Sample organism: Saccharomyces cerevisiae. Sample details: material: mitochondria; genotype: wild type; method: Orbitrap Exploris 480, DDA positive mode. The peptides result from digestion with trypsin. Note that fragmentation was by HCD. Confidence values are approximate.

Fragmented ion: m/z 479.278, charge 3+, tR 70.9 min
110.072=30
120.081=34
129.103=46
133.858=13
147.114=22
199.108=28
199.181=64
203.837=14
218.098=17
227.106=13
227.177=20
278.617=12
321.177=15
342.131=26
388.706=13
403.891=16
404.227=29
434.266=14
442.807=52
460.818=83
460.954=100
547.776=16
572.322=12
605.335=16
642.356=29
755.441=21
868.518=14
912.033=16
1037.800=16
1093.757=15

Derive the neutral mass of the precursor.
Subtract 1.00728 from the m/z and multiply the result by 3: 1434.812 Da.

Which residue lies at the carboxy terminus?
Lysine (K)

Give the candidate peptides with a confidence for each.
LLPEDILAHLSSK
Certainty: firm, 99%

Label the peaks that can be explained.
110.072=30 imm H
120.081=34 ?
129.103=46 y1-H2O+
133.858=13 ?
147.114=22 y1+
199.108=28 ?
199.181=64 a2+
203.837=14 ?
218.098=17 ?
227.106=13 ?
227.177=20 b2+
278.617=12 ?
321.177=15 y3+
342.131=26 int. PED
388.706=13 ?
403.891=16 y11+++
404.227=29 ?
434.266=14 y4+
442.807=52 ?
460.818=83 ?
460.954=100 ?
547.776=16 ?
572.322=12 ?
605.335=16 y11++
642.356=29 y6+
755.441=21 y7+
868.518=14 y8+
912.033=16 ?
1037.800=16 ?
1093.757=15 ?